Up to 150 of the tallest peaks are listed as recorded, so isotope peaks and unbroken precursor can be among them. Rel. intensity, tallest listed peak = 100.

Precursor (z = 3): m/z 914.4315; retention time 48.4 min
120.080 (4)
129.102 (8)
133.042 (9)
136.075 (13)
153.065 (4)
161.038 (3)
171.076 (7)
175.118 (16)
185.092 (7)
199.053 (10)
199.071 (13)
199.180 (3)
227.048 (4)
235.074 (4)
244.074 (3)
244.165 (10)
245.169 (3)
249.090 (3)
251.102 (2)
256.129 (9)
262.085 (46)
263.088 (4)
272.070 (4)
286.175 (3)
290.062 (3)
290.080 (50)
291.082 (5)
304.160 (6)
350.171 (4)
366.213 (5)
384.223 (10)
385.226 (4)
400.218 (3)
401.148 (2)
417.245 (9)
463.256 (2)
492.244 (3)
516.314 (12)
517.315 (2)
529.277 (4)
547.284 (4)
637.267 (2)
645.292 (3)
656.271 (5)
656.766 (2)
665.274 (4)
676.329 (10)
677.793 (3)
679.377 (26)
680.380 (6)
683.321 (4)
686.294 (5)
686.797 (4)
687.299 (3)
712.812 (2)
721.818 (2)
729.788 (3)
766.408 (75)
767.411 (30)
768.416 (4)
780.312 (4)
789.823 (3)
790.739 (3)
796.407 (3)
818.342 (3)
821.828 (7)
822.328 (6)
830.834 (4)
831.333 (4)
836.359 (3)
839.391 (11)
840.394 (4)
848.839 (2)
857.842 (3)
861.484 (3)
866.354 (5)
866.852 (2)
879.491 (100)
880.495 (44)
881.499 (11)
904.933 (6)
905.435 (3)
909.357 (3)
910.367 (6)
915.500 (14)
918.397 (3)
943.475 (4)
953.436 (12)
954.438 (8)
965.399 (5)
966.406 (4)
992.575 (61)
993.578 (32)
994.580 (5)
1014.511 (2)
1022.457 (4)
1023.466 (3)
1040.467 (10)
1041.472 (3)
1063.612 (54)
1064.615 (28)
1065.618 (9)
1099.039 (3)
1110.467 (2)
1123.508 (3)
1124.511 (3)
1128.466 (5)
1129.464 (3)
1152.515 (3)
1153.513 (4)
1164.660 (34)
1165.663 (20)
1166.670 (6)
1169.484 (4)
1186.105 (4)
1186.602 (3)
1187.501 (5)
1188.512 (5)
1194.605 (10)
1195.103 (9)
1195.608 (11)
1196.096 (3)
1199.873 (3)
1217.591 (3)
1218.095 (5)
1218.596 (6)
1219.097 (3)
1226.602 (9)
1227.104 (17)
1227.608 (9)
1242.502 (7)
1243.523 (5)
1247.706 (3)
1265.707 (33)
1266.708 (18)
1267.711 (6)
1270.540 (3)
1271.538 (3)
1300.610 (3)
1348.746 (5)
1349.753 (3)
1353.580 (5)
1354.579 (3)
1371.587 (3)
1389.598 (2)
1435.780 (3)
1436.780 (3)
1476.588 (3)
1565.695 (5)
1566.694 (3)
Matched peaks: y7 879.49, y6 766.41, y8 992.58, y9 1063.61, b2 290.08, a2 262.09, y7 isotope 880.50, y10 1164.66, y11 1265.71, y8 isotope 993.58, y6 isotope 767.41, y9 isotope 1064.62, y5 679.38, y10 isotope 1165.66, y11 isotope 1266.71, y21^2+ isotope 1227.10, y1 175.12, immonium Y 136.08, y4 516.31, y7 2nd isotope 881.50, y21-CH4SO^2+ 2nd isotope 1195.61, internal-PGTK 384.22, y21-CH4SO^2+ 1194.61, internal-PGTKYE 676.33, y21^2+ 2nd isotope 1227.61, y21^2+ 1226.60, y21-CH4SO^2+ isotope 1195.10, y3 417.25, y9 2nd isotope 1065.62, a1 133.04, internal-PGT 256.13, b10 1242.50, y11 2nd isotope 1267.71, y10 2nd isotope 1166.67, y5 isotope 680.38, y2 304.16, y21-NH3^2+ isotope 1218.60, y8 2nd isotope 994.58, b2 isotope 291.08, b8 965.40, y12-CH4SO 1348.75, y21-NH3^2+ 1218.10, b15-H2O^2+ 866.35, b9 1128.47, b6-NH3 656.27, b11^2+ 665.27, b14-H2O^2+ isotope 831.33, a2 isotope 263.09, b8 isotope 966.41, y6 2nd isotope 768.42, internal-PGTKY 547.28, internal-SYV 350.17, b14-H2O^2+ 830.83, internal-SM(ox) 235.07, b2-H2O 272.07, internal-PGTK isotope 385.23, b13-H2O^2+ 780.31, b7 836.36, y12-CH4SO isotope 1349.75, y21-NH3^2+ 2nd isotope 1219.10, y7-H2O 861.48, b12-H2O^2+ 729.79, internal-TAI 286.18, b9 isotope 1129.46, y3-NH3 400.22, y18^2+ 1099.04, internal-M(ox)T 249.09, y13-CH4SO 1435.78, b7-H2O 818.34, y13-CH4SO isotope 1436.78, y11-H2O 1247.71, y21-H2O^2+ 1217.59, y4 isotope 517.32, internal-SY 251.10, b15-H2O^2+ isotope 866.85, internal-LSYV 463.26
Putative peptide: C(cam)EPGTKYEYNSM(ox)TTAILSYVLER
Chance of being right: 0.99
Mods: carbamidomethylation on C1 and oxidation on M12
Molecular formula: C119H185N29O41S2
Calculated mass: 2740.2724 Da

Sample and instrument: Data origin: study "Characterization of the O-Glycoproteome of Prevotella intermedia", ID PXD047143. The sample was obtained from Prevotella intermedia ATCC 25611 = DSM 20706. The sample: strain: ATCC 25611. The peptides result from digestion with trypsin. The data come from Orbitrap Fusion Lumos.